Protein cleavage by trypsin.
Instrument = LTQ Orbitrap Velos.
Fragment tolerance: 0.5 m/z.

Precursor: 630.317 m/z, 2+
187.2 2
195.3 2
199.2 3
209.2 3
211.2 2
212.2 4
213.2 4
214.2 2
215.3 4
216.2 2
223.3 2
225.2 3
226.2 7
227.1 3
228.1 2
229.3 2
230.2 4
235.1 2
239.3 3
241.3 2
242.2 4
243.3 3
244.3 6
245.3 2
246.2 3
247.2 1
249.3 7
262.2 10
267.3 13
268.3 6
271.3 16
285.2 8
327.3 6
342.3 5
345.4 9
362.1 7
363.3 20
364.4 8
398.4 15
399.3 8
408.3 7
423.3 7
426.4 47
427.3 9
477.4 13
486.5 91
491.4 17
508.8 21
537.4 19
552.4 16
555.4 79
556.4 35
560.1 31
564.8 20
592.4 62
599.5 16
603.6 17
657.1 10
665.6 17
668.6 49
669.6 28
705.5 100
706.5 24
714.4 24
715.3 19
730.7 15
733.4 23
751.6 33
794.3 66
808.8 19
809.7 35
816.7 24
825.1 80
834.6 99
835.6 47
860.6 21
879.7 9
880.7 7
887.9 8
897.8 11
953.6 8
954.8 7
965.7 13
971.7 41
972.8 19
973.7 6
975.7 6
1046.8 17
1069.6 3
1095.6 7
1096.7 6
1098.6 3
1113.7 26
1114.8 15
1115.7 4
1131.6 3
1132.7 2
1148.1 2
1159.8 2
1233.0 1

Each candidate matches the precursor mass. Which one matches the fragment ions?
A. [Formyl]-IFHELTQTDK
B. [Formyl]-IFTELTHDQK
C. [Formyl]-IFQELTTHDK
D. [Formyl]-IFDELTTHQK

[Formyl]-IFHELTQTDK, choice A.

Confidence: 90%
Peak identities:
y2	262.2
y3	363.3
y4	491.4
y5	592.4
y6	705.5
y7	834.6
y8	971.7
y8++	486.5
y9++	560.1
b3	426.4
b4	555.4
b9	1113.7
y2-H2O	244.3
y8-H2O	953.6
b2-H2O	271.3
b3-H2O	408.3
b4-H2O	537.4
b6-H2O	751.6
b9-H2O	1095.6
a3	398.4
b3 isotope	427.3
b4 isotope	556.4
y6 isotope	706.5
y7 isotope	835.6
y8 isotope	972.8
b9 isotope	1114.8